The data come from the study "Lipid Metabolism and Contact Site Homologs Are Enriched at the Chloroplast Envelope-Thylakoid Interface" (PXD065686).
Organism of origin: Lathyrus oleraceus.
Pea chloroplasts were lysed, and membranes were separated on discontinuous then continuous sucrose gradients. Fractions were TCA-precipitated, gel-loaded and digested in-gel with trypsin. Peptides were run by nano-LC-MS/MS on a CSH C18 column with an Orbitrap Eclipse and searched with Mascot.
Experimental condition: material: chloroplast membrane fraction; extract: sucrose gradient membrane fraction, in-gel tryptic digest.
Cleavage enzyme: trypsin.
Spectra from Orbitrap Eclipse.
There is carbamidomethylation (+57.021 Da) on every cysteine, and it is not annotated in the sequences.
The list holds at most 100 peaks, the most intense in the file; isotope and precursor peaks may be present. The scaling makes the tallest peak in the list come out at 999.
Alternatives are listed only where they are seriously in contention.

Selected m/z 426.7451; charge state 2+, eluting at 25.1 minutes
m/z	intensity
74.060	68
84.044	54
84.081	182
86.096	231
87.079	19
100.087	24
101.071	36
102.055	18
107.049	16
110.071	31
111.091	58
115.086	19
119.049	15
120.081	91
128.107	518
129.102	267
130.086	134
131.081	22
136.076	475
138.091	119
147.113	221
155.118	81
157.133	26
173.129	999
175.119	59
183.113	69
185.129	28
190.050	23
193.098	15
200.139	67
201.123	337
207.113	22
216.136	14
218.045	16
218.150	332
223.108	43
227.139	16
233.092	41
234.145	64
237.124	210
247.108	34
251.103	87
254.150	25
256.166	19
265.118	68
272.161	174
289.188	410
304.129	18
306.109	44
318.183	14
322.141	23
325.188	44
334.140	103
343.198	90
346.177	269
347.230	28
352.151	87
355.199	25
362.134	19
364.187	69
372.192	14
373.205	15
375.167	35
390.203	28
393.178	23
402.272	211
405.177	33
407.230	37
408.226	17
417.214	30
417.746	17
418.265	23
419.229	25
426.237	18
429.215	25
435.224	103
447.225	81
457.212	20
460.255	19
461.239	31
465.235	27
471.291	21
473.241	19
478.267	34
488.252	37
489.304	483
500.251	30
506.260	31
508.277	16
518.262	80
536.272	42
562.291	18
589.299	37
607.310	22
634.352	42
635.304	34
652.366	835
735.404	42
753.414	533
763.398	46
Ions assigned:
y1 +K 147.11
y2 +A 218.15
y3 +A 289.19
y4 +L 402.27
y5 +S 489.30
y6 +Y 652.37
y7 +T 753.41
b2 +VT 201.12
b3 +Y 364.19
y1-H2O 129.10
y1-NH3 130.09
y2-H2O 200.14
y3-NH3 272.16
y5-H2O 471.29
y6-H2O 634.35
y7-H2O 735.40
b2-H2O 183.11
b3-H2O 346.18
a2 173.13
int LA-CO 157.13
int LA 185.13
int YS-CO 223.11
int YS-H2O 233.09
int TY-CO 237.12
int TY-H2O 247.11
int YS 251.10
int LAA 256.17
int TY 265.12
int TYS-H2O 334.14
int SLAA 343.20
int TYS 352.15
int YSLA 435.22
int TYSL 465.24
T immonium 74.06
K-NH3 immonium 84.08
L/I immonium 86.10
Y immonium 136.08
Rank 1: VTYSLAAK
Match probability: 99%
Also possible: none
Mods: none; Formula: C39H65N9O12; Explained intensity: 75%; Bond coverage: 7 of 7; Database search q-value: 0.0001; Protein: AB hydrolase-1 domain-containing protein (KIW84_036225, A0A9D5B6Q8); Residues whose order the peaks leave open: none